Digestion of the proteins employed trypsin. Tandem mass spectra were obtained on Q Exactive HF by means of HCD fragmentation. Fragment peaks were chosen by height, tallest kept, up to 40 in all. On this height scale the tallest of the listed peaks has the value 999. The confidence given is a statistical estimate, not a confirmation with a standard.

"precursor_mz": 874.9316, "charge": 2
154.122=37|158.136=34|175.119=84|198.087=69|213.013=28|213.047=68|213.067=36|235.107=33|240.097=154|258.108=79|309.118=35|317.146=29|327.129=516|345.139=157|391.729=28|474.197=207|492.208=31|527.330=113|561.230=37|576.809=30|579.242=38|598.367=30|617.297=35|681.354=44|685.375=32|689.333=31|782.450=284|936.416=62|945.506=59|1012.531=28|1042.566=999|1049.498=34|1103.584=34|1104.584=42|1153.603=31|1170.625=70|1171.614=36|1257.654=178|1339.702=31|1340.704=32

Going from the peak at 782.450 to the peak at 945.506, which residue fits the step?
The separation is 163.056, consistent with tyrosine (Y) at residue mass 163.063.

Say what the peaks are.
175.119 y1, 527.330 y5, 598.367 y6, 782.450 y8, 391.729 y8++, 945.506 y9, 1042.566 y10, 1170.625 y11, 1257.654 y12, 258.108 b2, 345.139 b3, 492.208 b4, 579.242 b5, 1153.603 y11-NH3, 576.809 y11-H2O++, 240.097 b2-H2O, 327.129 b3-H2O, 474.197 b4-H2O, 561.230 b5-H2O, 317.146 a3, 235.107 int. SF

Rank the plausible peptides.
- (+42.01)-SQSFSQPYPSAPAALR, confident, 99%

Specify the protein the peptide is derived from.
Polymerase nucleotidyl transferase domain-containing protein (CHLRE_12g552650v5, A0A2K3D616), residues 2 to 17.